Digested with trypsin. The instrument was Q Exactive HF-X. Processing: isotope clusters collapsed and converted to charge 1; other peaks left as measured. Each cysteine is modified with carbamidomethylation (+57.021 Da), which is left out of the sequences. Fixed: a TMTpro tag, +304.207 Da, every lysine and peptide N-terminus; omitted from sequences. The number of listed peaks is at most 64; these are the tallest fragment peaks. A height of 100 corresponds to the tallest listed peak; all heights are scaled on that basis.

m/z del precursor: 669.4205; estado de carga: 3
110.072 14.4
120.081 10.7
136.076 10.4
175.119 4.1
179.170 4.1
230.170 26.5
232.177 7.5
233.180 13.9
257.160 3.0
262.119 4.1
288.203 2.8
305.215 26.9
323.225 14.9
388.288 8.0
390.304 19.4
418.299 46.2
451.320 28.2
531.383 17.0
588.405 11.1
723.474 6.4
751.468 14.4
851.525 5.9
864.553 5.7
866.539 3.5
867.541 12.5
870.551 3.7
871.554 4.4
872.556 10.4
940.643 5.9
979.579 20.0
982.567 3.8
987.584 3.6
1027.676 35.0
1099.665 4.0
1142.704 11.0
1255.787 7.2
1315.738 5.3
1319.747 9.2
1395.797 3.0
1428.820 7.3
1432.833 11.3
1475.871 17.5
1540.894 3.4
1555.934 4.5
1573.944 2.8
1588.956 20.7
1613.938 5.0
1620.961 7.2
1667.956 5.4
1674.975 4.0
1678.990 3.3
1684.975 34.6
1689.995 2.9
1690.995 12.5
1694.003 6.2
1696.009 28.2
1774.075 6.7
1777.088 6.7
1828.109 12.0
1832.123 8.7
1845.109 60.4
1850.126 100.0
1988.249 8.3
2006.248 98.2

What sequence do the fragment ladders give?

Neutral precursor mass: 2005.240 Da, from m/z 669.4205 at charge 3+.

y series read C-terminus first; origin at water plus a proton (19.018):
y1 451.320: +432.302 = K(+304.21)
y3 940.643: +489.323 = a gap, perhaps G + K(+304.21)
y4 1027.676: +87.033 = S
y5 1142.704: +115.028 = D
y6 1255.787: +113.083 = L/I
y8 1475.871: +220.084 = a gap, perhaps G + Y
y9 1588.956: +113.085 = L/I
Last y ion to whole peptide (MH+): 417.29 = L/I with the terminal +304.21

Take a proton (1.007) as the start and read the b series from the N-terminus:
b1 418.299: +417.292 = L/I with the terminal +304.21
b2 531.383: +113.084 = L/I
b3 588.405: +57.022 = G
b4 751.468: +163.063 = Y
b5 864.553: +113.085 = L/I
b6 979.579: +115.026 = D
b(n) 1555.934: +576.355 = a stretch of undetermined residues
Interval from the last b ion to the full peptide (MH+ less H2O): 432.30 = K(+304.21)

Sequence with mass gaps: LLGYLDS<489.323>K. Leu and Ile weigh the same, so both are written L.

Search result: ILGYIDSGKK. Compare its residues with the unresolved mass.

- GK[+304.2071]: calculated 489.324, observed 489.323
Its calculated mass is 2005.239 Da, and the precursor gives 2005.240.

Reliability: almost certain, 99%
What each peak is: 136.08 immonium Y | 305.22 whole tag | 390.30 a1 | 418.30 b1 | 451.32 y1 | 531.38 b2 | 588.41 b3 | 723.47 a4 | 751.47 b4 | 864.55 b5 | 940.64 y3 | 979.58 b6 | 1027.68 y4 | 1142.70 y5 | 1255.79 y6 | 1475.87 y8 | 1555.93 b9 | 1588.96 y9 | 2006.25 parent